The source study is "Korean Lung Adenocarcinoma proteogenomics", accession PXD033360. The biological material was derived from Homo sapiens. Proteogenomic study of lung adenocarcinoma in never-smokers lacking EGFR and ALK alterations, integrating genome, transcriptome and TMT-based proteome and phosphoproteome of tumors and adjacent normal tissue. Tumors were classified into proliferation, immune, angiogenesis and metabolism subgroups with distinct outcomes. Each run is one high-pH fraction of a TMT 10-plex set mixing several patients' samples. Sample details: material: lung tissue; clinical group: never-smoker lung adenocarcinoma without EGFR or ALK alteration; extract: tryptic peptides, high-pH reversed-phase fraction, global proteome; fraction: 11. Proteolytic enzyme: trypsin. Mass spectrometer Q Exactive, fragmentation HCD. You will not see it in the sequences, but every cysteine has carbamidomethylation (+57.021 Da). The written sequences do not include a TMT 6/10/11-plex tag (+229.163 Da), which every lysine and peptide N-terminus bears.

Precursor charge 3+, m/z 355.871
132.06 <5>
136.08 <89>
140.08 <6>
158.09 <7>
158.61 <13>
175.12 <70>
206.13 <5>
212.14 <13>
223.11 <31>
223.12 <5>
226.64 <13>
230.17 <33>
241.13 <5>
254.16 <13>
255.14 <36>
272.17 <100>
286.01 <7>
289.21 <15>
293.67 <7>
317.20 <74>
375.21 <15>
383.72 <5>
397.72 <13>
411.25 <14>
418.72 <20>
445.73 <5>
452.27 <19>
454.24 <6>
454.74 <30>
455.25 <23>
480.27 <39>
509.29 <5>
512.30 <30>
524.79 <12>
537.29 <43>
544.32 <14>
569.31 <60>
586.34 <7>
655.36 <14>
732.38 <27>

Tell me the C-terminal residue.
R, that is, arginine.

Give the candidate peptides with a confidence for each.
SYGTRPR, 0.99

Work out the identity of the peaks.
y(1)+ +R 175.12; y(2)+ +P 272.17; y(5)+ +GTR 586.34; y(5)++ 293.67; y(6)++ +Y 375.21; b(1)+ +S 317.20; b(2)+ +Y 480.27; b(3)+ +G 537.29; b(5)++ +TR 397.72; y(1)-NH3+ 158.09; y(2)-H2O+ 254.16; y(2)-NH3+ 255.14; y(3)-NH3+ 411.25; y(3)-NH3++ 206.13; y(4)-NH3+ 512.30; y(5)-NH3+ 569.31; y(6)-NH3+ 732.38; a(1)+ 289.21; a(2)+ 452.27; a(3)+ 509.29; Y immonium 136.08; whole tag 230.17